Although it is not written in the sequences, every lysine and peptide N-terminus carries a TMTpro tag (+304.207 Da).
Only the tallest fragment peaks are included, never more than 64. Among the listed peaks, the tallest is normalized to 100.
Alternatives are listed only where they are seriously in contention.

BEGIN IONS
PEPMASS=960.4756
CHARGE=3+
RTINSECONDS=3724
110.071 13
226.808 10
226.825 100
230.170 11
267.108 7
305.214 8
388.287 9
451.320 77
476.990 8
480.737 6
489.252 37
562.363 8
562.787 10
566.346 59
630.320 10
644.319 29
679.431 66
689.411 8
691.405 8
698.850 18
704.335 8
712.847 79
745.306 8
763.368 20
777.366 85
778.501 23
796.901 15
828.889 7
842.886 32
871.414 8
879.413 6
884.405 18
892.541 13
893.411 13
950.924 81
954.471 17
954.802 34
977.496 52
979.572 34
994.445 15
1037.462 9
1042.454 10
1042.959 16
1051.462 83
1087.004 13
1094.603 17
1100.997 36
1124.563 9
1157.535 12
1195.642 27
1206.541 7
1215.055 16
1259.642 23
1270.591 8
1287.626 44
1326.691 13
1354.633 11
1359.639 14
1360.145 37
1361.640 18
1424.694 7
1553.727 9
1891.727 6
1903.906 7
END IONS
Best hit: TREGNDFYHEMTDSNVIDK
Match confidence: very strong
Precursor error: -0.1 ppm
Share of listed intensity explained: 76%
Bond coverage: 15 of 18
Measured neutral mass: 2878.405 Da
Assignments:
immonium H 110.071
internal-HE 267.108
cleaved tag 305.214
y1 451.320
b6-NH3^2 480.737
b6^2 489.252
b2 562.363
b7^2 562.787
y2 566.346
b8^2 644.319
y3 679.431
b3 691.405
b9-NH3^2 704.335
b9^2 712.847
b10^2 777.366
y4 778.501
y11^2 796.901
b11^2 842.886
b12-H2O^2 884.405
y5 892.541
b12^2 893.411
b13^2 950.924
precursor-H2O^3 954.471
precursor-NH3^3 954.802
b6 977.496
y6 979.572
b14^2 994.445
b15-H2O^2 1042.454
b15-H2O^2 isotope 1042.959
b15^2 1051.462
y7 1094.603
b16^2 1100.997
b7 1124.563
b17^2 1157.535
y8 1195.642
b18-NH3^2 1206.541
b18^2 1215.055
b8-NH3 1270.591
b8 1287.626
y9 1326.691
b9 1424.694
b10 1553.727

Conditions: For digestion, trypsin was used. The peptides were measured on Orbitrap Fusion Lumos.